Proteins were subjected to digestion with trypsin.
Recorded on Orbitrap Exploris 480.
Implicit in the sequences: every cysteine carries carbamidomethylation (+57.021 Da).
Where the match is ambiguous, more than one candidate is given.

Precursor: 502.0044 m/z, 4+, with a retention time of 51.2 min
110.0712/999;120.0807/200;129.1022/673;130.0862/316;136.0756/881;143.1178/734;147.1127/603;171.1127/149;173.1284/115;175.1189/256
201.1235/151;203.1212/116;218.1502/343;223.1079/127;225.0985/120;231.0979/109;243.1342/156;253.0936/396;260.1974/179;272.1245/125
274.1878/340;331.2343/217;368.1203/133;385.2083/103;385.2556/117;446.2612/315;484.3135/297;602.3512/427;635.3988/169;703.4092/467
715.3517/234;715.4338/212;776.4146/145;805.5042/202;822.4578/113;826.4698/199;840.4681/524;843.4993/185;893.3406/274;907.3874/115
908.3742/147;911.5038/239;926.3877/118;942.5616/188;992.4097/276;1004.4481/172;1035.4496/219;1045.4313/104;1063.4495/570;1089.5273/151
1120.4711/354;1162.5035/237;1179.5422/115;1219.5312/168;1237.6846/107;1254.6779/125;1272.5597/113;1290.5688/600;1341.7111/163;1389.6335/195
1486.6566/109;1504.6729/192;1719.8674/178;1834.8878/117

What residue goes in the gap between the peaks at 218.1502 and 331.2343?
Gap 113.0841: leucine or isoleucine (L/I), residue mass 113.0841.

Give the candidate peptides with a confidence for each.
AVDHDTEGTHVQIGVDLAK
Confidence: almost certain

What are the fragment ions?
110.0712 → imm. H
129.1022 → y1-H2O
130.0862 → y1-NH3
143.1178 → a2
147.1127 → y1
171.1127 → b2
201.1235 → y2-NH3
218.1502 → y2
225.0985 → DH-CO internal
231.0979 → TE internal
253.0936 → DH internal
272.1245 → GVD internal
331.2343 → y3
368.1203 → DHD internal
385.2083 → IGVD internal
446.2612 → y4
602.3512 → y6
715.4338 → y7
826.4698 → y8-NH3
843.4993 → y8
908.3742 → b9-H2O
926.3877 → b9
942.5616 → y9
1035.4496 → a10
1045.4313 → b10-H2O
1063.4495 → b10
1162.5035 → b11
1237.6846 → y12
1272.5597 → b12-H2O
1290.5688 → b12
1719.8674 → y16
1834.8878 → y17

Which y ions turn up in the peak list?
y1, y2, y3, y4, y6, y7, y8, y9, y12, y16 and y17.

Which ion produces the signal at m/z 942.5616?
The ion y9 accounts for m/z 942.5616: the last 9 residues (VQIGVDLAK), charge 1+.